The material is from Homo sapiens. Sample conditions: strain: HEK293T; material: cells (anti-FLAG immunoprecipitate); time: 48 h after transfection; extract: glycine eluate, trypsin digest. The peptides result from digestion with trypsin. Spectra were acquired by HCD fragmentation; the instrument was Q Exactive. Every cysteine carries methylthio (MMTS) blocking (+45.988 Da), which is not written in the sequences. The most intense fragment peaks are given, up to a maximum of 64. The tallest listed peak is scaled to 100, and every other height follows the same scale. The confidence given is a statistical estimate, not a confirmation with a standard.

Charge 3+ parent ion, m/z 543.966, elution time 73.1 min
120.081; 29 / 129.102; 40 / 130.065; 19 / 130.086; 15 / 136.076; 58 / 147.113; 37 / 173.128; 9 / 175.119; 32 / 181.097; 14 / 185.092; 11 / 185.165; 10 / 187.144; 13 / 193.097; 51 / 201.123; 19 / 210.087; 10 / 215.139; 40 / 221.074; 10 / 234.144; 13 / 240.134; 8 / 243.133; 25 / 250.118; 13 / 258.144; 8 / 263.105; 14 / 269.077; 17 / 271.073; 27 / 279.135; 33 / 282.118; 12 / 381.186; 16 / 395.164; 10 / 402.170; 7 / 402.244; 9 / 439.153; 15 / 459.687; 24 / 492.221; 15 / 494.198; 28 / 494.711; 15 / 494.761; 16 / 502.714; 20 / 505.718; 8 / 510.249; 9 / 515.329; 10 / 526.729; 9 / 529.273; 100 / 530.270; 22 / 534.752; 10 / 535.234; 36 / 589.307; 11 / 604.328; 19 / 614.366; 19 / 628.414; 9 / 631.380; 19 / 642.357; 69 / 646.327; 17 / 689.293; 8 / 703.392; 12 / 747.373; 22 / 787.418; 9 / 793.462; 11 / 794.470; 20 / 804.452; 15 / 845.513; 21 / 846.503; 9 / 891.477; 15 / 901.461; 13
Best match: RSVGELPSTVESLQK
How sure: confident, 99%
Monoisotopic mass: 1628.8733 Da
Explained intensity: 29%
Bonds covered: 7 of 14
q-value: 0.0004
Organism: Homo sapiens
Residues whose order the peaks leave open: R1-E5, E11-Q14
Annotated peaks:
mz,ion
129.102,y1-H2O
130.086,y1-NH3
147.113,y1
258.144,y2-NH3
494.761,y9²⁺
529.273,b5
604.328,y5
614.366,a6
642.357,b6
703.392,y6
787.418,y7-NH3
804.452,y7
891.477,y8